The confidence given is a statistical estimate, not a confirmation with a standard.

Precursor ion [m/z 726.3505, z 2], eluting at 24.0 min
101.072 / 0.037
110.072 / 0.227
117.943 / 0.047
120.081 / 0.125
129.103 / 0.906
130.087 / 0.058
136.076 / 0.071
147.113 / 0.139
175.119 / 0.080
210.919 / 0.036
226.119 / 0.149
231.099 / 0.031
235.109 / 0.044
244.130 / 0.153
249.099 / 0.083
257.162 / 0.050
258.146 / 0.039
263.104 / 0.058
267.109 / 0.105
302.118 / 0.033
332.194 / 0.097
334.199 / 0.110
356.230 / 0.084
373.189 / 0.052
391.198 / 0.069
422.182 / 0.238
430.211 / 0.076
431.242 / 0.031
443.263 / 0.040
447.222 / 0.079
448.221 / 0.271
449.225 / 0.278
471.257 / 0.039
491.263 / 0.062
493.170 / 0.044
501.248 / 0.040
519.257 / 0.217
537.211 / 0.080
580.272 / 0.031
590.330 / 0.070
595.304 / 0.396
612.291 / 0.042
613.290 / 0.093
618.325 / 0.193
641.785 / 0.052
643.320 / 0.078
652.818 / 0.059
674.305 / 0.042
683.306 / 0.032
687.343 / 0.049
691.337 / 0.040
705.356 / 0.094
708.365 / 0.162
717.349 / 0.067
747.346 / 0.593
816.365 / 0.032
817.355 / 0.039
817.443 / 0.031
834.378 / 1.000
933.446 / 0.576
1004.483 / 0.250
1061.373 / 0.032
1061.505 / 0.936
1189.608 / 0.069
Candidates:
1) FDKGAVSPIDC[Carbamidomethyl]SR, probability 0.99
Modifications: carbamidomethylation on C11
Formula: C61H98N18O21S
Precursor error: -0.7 ppm
Cleavages seen: 10 of 12
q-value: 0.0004
Neutral mass: 1450.686 Da
Specificity: one end was not made by the enzyme
Annotated peaks:
120.08 Imm-F
175.12 y(1)
235.11 a(2)
244.13 internal DK
257.16 internal KGA
258.15 internal AVS
263.10 b(2)
356.23 internal KGAV
373.19 b(3)-H2O
391.20 b(3)
422.18 y(3)
430.21 b(4)-H2O
448.22 b(4)
491.26 a(5)
501.25 b(5)-H2O
519.26 b(5)
537.21 y(4)
590.33 a(6)
595.30 y(11)++
618.33 b(6)
652.82 y(12)++
687.34 b(7)-H2O
705.36 b(7)
717.35 precursor-H2O++
747.35 y(6)
816.37 y(7)-H2O
817.36 y(7)-NH3
834.38 y(7)
933.45 y(8)
1004.48 y(9)
1061.51 y(10)
1189.61 y(11)

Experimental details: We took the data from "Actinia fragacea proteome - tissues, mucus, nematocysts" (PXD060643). The sample under study is from Actinia fragacea. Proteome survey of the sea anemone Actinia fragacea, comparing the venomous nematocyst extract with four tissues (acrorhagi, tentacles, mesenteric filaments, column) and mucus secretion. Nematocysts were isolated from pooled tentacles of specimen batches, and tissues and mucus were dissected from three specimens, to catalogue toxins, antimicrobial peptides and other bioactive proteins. Experimental condition: extract: SDT buffer protein extract, trypsin digest. Digestion: trypsin. Spectra were recorded on Q Exactive HF using HCD fragmentation.